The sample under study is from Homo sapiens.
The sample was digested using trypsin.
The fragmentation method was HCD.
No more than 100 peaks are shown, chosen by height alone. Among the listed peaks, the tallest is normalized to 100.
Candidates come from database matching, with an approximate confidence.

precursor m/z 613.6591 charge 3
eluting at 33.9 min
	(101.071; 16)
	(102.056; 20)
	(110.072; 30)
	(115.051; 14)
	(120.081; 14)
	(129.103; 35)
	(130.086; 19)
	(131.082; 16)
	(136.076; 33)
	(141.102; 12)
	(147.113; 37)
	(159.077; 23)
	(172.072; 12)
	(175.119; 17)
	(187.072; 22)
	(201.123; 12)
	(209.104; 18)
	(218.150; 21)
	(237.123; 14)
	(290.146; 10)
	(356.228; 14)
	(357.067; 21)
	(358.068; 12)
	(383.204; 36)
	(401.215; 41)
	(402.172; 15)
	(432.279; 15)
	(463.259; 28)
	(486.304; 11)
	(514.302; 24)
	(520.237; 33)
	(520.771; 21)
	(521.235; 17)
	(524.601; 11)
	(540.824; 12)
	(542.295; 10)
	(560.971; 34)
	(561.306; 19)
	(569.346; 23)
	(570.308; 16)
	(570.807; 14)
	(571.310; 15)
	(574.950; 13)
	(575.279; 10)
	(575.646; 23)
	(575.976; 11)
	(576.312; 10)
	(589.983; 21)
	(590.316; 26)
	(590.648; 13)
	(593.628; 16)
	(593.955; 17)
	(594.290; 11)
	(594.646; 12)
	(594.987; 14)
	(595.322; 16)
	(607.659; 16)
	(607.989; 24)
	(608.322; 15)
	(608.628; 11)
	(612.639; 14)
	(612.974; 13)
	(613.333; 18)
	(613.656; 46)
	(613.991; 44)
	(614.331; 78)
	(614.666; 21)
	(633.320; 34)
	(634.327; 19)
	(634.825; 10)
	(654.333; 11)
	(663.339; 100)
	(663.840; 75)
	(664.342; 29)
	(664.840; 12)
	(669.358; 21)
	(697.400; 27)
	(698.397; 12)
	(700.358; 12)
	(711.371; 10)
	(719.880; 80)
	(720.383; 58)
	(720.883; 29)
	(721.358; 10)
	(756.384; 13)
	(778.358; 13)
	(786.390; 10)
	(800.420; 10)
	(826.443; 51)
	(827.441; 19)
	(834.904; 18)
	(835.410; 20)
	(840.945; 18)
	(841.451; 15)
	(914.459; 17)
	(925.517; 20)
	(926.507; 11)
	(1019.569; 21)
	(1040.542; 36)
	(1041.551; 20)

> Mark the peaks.
y1 at 147.113 | y2 at 218.150 | y4 at 432.279 | y5 at 569.346 | y6 at 697.400 | y7 at 826.443 | y8 at 925.517 | y8²⁺ at 463.259 | y9 at 1040.542 | y9²⁺ at 520.771 | y10²⁺ at 570.308 | y12²⁺ at 663.339 | b9 at 914.459 | y1-H2O at 129.103 | y1-NH3 at 130.086 | y2-NH3 at 201.123 | y12-H2O²⁺ at 654.333 | prec-H2O³⁺ at 607.659 | prec-NH3³⁺ at 607.989 | Imm-Q at 101.071 | Imm-E at 102.056 | Imm-H at 110.072 | y10²⁺ M+1 at 570.807 | y10²⁺ M+2 at 571.310 | prec-NH3³⁺ M+1 at 608.322 | y12²⁺ M+1 at 663.840 | y12²⁺ M+2 at 664.342 | y12²⁺ M+3 at 664.840 | y7 M+1 at 827.441 | y9 M+1 at 1041.551

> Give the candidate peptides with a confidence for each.
* RASKAGEVDVEQHTLAK - 90%

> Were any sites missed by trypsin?
The peptide has 2, after R1 and K4.

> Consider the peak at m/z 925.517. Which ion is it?
The signal at m/z 925.517 corresponds to y8, namely the last 8 residues (VEQHTLAK), charge 1+.

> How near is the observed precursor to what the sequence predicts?
The deviation from the calculated m/z of 613.6622 is -5.0 ppm.